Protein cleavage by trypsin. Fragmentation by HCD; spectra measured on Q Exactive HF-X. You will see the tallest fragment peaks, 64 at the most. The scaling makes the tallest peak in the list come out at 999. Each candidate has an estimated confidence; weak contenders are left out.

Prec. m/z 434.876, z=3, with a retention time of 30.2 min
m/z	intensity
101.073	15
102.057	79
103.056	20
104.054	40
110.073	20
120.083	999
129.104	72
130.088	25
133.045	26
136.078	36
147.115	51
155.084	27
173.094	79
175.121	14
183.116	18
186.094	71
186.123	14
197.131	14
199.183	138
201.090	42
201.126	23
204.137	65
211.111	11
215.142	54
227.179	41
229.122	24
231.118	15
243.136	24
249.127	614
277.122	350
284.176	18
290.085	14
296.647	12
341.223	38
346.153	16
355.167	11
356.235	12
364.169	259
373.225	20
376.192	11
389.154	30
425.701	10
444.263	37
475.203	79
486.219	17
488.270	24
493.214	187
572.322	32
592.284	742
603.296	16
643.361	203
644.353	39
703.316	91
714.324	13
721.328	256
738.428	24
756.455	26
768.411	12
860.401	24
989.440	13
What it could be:
- AELEEQDGFHK: very strong, 99%
Monoisotopic mass: 1301.5888 Da
Share of listed intensity explained: 28%
Organism: Carnobacterium maltaromaticum
Precursor neutral mass: 1301.606 Da
Stretches of unproven order: A1-E2, E5-Q6, G8-F9
Peaks accounted for:
imm Q: 101.073
imm E: 102.057
imm H: 110.073
imm F: 120.083
y1-18: 129.104
y1-17: 130.088
y1: 147.115
a2: 173.094
b2: 201.090
y2: 284.176
y8-18^2: 486.219
y4: 488.270
y5: 603.296
y6-17: 714.324
y7: 860.401
y8: 989.440
Apparently also in the isolation window: FEVEC(+57.02)GK (2+), giving y2 204.137, b2 277.122, y3 364.169, b3 376.192, y4 493.214, y5 592.284, y6 721.328